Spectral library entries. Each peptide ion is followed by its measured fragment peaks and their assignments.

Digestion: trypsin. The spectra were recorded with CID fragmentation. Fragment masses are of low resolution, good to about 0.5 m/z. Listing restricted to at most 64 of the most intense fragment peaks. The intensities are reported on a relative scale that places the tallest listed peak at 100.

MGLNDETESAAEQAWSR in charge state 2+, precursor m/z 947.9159
[448.1] 11.8 "y3",
[449.0] 4.1 "y3 isotope",
[519.1] 11.8 "y4",
[630.1] 3.2 "y5-NH3",
[647.1] 17.2 "y5",
[648.1] 5.3 "y5 isotope",
[649.2] 4.9,
[650.2] 6.1,
[668.7] 3.8,
[716.1] 4.0,
[738.2] 4.0,
[776.2] 15.0 "y6",
[777.1] 8.6 "y6 isotope",
[835.0] 100.0,
[836.7] 4.1,
[843.0] 3.6,
[847.1] 20.7 "y7",
[848.1] 15.4,
[849.4] 5.7,
[853.3] 3.6,
[860.0] 4.7,
[872.9] 3.5,
[875.0] 4.0,
[891.0] 4.6,
[897.9] 3.8,
[904.0] 6.3,
[906.7] 3.9,
[911.1] 5.6,
[912.0] 7.5,
[913.2] 5.2,
[915.6] 4.8,
[916.9] 7.7,
[918.2] 12.5 "y8",
[919.2] 6.0 "y8 isotope",
[920.2] 9.0,
[921.1] 8.4,
[922.8] 4.1,
[925.0] 6.2,
[925.7] 4.1,
[927.7] 4.1,
[928.7] 7.6,
[929.5] 6.0,
[930.6] 23.9,
[938.9] 17.2 "precursor-H2O++",
[967.4] 3.3,
[988.5] 3.9,
[1005.2] 18.8 "y9",
[1006.3] 10.7 "y9 isotope",
[1119.0] 3.9,
[1134.2] 7.2 "y10",
[1135.2] 5.1 "y10 isotope",
[1152.0] 5.4,
[1230.9] 6.0,
[1235.1] 9.9 "y11",
[1236.2] 7.2 "y11 isotope",
[1237.1] 4.0,
[1248.1] 3.4,
[1364.1] 4.5,
[1365.2] 4.5,
[1376.3] 3.5 "b13",
[1430.1] 4.0,
[1447.1] 3.9,
[1480.1] 3.9,
[1481.2] 3.8
Confidence: very strong, 99%